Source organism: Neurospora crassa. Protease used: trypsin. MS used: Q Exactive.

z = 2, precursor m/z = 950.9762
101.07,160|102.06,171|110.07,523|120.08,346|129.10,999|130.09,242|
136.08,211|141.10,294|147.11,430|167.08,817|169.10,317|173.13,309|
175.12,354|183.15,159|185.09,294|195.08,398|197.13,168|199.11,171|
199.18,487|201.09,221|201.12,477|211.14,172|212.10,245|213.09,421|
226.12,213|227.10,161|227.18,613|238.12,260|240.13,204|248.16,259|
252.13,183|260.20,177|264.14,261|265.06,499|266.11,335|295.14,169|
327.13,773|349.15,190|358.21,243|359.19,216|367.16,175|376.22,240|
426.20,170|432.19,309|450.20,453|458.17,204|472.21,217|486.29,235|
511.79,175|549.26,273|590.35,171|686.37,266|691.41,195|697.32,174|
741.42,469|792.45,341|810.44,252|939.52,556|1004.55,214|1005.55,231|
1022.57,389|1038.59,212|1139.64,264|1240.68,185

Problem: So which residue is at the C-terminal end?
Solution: Lysine, i.e. K.

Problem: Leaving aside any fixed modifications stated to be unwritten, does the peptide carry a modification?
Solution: Yes. Reportable: phosphorylation on S4.

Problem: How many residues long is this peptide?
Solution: 17 amino acid residues.

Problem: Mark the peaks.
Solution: 101.07 (immonium Q); 120.08 (immonium F); 129.10 (y1-H2O+); 130.09 (y1-NH3+); 147.11 (y1+); 201.12 (a2+); 248.16 (y2+); 358.21 (y3-H2O+); 359.19 (y3-NH3+); 376.22 (y3+); 590.35 (y5+); 691.41 (y6+); 792.45 (y7+); 939.52 (y8+); 1038.59 (y9+); 1139.64 (y10+); 1240.68 (y11+)

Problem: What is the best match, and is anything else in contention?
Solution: DLPS(ph)PATTVFTTTIQTK [fairly high, 90%]

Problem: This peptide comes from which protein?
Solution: Vps72/YL1 C-terminal domain-containing protein (NCU06453, Q7RYW5), residues 578 to 594.

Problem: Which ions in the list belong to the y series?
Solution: y1, y2, y3, y5, y6, y7, y8, y9, y10 and y11.

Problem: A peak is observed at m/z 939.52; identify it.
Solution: m/z 939.52, ion y8+, the last 8 residues (FTTTIQTK), charge 1+.

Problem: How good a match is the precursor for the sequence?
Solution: The m/z calculates to 950.9688, so the error is +7.8 ppm.